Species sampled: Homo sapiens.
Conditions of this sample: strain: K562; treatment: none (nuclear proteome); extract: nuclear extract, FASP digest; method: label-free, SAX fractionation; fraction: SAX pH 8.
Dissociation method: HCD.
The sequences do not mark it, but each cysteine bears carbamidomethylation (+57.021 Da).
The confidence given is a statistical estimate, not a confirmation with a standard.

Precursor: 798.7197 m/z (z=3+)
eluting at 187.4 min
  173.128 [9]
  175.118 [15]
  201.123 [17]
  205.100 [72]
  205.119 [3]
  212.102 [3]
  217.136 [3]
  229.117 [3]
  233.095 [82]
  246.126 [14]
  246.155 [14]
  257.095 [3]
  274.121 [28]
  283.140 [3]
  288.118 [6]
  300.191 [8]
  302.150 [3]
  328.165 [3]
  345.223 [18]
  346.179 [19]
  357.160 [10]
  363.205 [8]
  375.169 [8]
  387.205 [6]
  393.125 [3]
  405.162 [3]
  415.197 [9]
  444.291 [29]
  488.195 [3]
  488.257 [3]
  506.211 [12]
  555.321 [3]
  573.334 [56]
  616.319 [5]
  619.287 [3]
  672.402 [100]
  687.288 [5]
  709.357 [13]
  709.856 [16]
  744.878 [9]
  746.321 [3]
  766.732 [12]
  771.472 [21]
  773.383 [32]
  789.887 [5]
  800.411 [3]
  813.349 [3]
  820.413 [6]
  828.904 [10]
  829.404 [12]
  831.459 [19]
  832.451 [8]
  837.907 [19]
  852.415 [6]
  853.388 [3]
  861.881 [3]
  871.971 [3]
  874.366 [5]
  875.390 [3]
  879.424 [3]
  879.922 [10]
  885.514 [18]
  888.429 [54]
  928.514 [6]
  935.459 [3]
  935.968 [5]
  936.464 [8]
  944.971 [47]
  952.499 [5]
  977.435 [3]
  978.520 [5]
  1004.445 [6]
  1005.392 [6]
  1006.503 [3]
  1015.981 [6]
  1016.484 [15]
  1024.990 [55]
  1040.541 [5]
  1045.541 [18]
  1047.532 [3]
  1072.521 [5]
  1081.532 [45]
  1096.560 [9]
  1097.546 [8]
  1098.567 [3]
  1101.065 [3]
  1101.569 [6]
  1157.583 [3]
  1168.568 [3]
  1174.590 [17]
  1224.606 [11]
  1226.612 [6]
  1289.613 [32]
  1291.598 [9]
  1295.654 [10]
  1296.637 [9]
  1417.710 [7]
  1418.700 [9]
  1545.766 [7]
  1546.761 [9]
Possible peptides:
1. TMLCLTEGAKDECNVVEVVAR (confidence 99%)
PTMs: only the fixed ones
Molecular formula: C98H168N28O35S3
Monoisotopic mass: 2393.1389 Da
Species: Homo sapiens
Measured neutral mass: 2393.137 Da
Residues whose order the peaks leave open: T1-M2
Ions assigned:
mz,ion
175.118,y1
246.155,y2
345.223,y3
444.291,y4
573.334,y5
672.402,y6
771.472,y7
885.514,y8
1045.541,y9
1174.590,y10
1289.613,y11
1417.710,y12
709.357,y12^2+
744.878,y13^2+
1545.766,y14
773.383,y14^2+
837.907,y15^2+
888.429,y16^2+
944.971,y17^2+
1024.990,y18^2+
1081.532,y19^2+
233.095,b2
346.179,b3
506.211,b4
619.287,b5
977.435,b9
861.881,b15^2+
555.321,y5-H2O
828.904,y15-H2O^2+
829.404,y15-NH3^2+
879.424,y16-H2O^2+
879.922,y16-NH3^2+
935.968,y17-H2O^2+
936.464,y17-NH3^2+
1015.981,y18-H2O^2+
1016.484,y18-NH3^2+
1072.521,y19-H2O^2+
328.165,b3-H2O
488.195,b4-H2O
746.321,b13-H2O^2+
205.100,a2
201.123,int. VE-CO
229.117,int. VE
246.126,int. LC-CO
274.121,int. LC
288.118,int. TEG
357.160,int. CLT-H2O
375.169,int. CLT
387.205,int. LCL
405.162,int. MLC
709.856,y12^2+ iso1
1546.761,y14 iso1